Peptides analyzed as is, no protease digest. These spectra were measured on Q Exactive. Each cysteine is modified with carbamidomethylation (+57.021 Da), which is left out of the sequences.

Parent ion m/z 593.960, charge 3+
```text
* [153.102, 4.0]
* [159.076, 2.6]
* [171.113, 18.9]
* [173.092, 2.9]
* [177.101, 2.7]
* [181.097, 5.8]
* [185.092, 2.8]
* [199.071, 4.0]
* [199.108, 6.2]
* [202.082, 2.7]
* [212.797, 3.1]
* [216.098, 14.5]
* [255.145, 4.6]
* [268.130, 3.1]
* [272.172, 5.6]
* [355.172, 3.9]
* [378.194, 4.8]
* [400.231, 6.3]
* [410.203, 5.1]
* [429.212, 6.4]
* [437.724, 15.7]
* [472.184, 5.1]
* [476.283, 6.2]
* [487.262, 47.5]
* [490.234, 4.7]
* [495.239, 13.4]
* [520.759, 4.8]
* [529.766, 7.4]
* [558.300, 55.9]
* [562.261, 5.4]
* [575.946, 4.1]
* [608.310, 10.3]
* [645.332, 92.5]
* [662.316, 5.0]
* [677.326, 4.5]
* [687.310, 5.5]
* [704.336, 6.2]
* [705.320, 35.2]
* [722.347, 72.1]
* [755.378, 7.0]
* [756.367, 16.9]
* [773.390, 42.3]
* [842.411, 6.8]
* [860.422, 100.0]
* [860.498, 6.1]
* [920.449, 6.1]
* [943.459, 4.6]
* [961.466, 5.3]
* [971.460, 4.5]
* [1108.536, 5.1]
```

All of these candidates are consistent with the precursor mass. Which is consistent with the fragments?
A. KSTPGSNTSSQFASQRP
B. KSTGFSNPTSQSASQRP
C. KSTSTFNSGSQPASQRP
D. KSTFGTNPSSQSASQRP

(B)
Ion matches (b and y): 8 for A, 13 for B, 4 for C and 8 for D.

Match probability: 99%
Peak assignments:
ion	m/z
int. TG	159.076
b2-17	199.108
int. SN	202.082
int. SQ	216.098
y2-17	255.145
y2	272.172
y7-18^2	378.194
y3	400.231
b8^2	410.203
y4	487.262
b10-18^2	495.239
y10-18^2	520.759
y10^2	529.766
y5	558.300
b6	608.310
y6	645.332
b7-18	704.336
b7-17	705.320
b7	722.347
y7-18	755.378
y7-17	756.367
y7	773.390
y8-18	842.411
y8	860.422
b9	920.449
y9-18	943.459
y9	961.466